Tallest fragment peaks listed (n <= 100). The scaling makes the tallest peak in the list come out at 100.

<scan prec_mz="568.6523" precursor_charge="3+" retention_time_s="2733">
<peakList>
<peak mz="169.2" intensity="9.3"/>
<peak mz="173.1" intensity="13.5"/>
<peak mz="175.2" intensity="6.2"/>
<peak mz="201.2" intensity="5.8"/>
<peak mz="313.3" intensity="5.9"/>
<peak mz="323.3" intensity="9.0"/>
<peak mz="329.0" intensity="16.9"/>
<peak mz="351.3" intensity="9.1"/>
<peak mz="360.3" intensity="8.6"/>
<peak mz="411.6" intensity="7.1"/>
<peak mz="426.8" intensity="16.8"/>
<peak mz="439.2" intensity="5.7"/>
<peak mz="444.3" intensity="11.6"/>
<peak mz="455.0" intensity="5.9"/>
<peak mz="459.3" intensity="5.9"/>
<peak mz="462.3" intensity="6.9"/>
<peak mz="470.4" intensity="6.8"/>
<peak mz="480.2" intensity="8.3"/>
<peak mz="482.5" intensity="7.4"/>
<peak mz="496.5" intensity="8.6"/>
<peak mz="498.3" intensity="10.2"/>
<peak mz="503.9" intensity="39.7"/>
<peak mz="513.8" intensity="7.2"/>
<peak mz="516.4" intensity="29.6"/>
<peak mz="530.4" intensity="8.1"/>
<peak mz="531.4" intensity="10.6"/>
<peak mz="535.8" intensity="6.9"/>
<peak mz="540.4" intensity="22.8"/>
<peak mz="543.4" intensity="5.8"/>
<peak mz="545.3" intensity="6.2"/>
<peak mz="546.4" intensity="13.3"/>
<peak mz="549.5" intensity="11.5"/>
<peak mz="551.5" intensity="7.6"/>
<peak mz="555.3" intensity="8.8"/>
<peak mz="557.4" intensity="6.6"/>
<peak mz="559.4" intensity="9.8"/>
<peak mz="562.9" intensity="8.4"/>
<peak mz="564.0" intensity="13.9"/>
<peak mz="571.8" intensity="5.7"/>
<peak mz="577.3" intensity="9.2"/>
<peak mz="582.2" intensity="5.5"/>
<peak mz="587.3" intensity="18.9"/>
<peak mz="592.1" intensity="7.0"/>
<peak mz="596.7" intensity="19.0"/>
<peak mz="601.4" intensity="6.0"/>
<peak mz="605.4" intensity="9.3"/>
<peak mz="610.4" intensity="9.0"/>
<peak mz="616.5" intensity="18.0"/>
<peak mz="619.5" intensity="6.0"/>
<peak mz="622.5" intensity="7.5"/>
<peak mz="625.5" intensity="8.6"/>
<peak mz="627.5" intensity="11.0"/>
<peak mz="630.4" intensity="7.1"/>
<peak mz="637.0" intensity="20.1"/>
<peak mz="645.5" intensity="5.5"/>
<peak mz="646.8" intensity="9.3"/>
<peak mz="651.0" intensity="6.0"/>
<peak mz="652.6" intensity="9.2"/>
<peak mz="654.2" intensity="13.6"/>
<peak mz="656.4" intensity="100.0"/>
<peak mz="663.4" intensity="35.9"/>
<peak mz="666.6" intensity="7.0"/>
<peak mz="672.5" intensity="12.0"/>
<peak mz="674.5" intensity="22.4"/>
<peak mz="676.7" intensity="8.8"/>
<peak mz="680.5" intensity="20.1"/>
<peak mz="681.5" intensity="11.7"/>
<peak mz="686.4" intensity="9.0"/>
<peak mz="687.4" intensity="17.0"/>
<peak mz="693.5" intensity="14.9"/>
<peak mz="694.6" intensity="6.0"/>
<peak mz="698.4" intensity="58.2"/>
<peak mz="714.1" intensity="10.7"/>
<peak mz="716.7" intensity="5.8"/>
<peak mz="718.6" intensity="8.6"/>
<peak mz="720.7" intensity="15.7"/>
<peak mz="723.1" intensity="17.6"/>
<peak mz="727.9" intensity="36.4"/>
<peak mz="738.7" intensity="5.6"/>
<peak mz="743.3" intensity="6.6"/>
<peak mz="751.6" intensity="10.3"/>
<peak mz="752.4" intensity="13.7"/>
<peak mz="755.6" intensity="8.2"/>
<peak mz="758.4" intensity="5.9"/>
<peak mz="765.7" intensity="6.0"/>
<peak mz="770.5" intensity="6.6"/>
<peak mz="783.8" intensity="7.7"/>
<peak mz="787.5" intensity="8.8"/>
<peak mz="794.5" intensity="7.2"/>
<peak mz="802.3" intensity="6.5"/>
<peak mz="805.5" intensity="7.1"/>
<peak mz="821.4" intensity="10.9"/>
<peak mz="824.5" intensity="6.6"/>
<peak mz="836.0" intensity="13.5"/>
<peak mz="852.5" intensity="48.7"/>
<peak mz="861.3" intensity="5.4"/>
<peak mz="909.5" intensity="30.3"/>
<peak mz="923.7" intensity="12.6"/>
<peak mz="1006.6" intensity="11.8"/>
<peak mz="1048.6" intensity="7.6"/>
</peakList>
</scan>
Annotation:
175.2 y1 +R
444.3 y4 +GVI
559.4 y5 +D
656.4 y6 +P
755.6 y7 +V
909.5 y9 +GP
1006.6 y10 +P
503.9 y10++
752.4 y16++
201.2 b2 +SL
698.4 b8
1048.6 b12
610.4 b7-NH3
173.1 a2
426.8 b10++ or y8++
530.4 b6 or y11-H2O++
852.5 y8 or b10
562.9 prec-H2O+++
Top candidate: SLGKGSPAPGPVPDGVIR [high, 99%]
Modifications: none
Elemental formula: C75H126N22O23
Matched intensity: 32%
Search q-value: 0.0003
Protein: Glutathione S-transferase omega (GSTO1, A0A6J0T7Z8)
Location: 8-25

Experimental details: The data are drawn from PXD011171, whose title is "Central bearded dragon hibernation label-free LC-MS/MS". This sample is of Pogona vitticeps origin. Tissue homogenized in RIPA buffer with protease inhibitors, trypsin digestion, nanoLC C18 60 min gradient, Orbitrap Fusion Lumos positive DDA, HCD with ion-trap MS2, label-free quantification, Mascot search. The digestion used trypsin. Note that the instrument was Orbitrap Fusion Lumos. Fragment tolerance: 0.5 m/z.